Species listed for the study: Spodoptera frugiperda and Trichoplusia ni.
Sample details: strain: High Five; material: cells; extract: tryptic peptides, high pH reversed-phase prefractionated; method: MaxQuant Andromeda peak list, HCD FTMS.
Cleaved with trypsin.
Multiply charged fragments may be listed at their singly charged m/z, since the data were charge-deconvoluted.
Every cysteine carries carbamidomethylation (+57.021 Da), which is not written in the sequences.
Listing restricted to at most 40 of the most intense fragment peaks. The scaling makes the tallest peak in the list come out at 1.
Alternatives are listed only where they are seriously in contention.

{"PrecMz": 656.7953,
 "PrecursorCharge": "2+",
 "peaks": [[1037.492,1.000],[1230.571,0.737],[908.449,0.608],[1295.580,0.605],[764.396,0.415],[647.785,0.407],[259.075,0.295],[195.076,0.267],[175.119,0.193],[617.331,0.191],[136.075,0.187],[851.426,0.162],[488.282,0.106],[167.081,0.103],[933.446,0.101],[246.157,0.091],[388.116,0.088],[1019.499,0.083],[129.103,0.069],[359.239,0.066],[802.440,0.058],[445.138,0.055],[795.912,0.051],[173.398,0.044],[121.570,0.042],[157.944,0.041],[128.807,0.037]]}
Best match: QM[Oxidation]EGSFEEIAR
Certainty: 0.99
Monoisotopic mass: 1311.5765 Da
Error: -0.4 ppm
Explained intensity: 60%
Backbone bonds with an ion: 9 of 10
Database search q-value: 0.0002
Order not fixed by the main ion series: Q1-M2
What each peak is:
- y(1), 175.119
- y(2), 246.157
- y(3), 359.239
- y(4), 488.282
- y(5), 617.331
- y(6), 764.396
- y(7), 851.426
- y(8), 908.449
- y(9), 1037.492
- b(2)-NH3, 259.075
- b(3)-NH3, 388.116
- b(4)-NH3, 445.138
- p-H2O²⁺, 647.785